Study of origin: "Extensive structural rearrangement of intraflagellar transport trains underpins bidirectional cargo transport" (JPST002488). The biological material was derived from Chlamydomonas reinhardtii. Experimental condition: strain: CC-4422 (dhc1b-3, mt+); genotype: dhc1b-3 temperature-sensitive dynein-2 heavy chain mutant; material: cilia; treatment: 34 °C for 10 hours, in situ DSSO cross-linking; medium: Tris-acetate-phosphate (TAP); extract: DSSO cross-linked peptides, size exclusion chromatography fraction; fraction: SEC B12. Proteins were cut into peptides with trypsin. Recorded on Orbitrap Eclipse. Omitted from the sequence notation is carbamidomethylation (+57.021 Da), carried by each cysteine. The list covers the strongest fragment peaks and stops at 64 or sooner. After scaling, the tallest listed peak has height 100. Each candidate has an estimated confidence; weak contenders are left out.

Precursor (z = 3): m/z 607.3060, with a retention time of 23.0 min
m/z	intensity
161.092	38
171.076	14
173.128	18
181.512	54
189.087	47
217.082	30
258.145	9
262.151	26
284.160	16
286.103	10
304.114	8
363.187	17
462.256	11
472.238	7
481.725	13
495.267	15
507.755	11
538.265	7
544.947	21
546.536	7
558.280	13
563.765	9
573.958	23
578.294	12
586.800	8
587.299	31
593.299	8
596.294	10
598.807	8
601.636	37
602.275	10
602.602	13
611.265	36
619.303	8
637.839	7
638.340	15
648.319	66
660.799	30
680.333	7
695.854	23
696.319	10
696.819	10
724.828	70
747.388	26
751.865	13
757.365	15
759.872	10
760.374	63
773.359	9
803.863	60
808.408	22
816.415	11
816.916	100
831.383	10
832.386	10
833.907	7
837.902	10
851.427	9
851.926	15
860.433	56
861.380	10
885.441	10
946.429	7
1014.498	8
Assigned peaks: 161.092 -> a(2), 171.076 -> b(2)-18, 189.087 -> b(2), 258.145 -> y(2)-18, 284.160 -> b(3)-18, 363.187 -> y(3), 462.256 -> y(4), 495.267 -> y(9)(2+), 586.800 -> b(10)(2+), 601.636 -> precursor-17(3+), 637.839 -> y(11)(2+), 648.319 -> y(6), 747.388 -> y(7), 759.872 -> y(13)(2+), 816.415 -> y(14)(2+), 831.383 -> b(7), 832.386 -> b(7) iso1
ID: TSLEDRENKVGEVSEK - confident, 99%
PTMs: none
Calculated monoisotopic mass: 1818.8959 Da
Matched intensity: 27%
Bonds covered: 8 of 15
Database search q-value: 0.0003
From protein: Phospholipid-transporting ATPase (CHLRE_12g536000v5, A0A2K3D560)
Organism: Chlamydomonas reinhardtii
Measured neutral mass: 1818.896 Da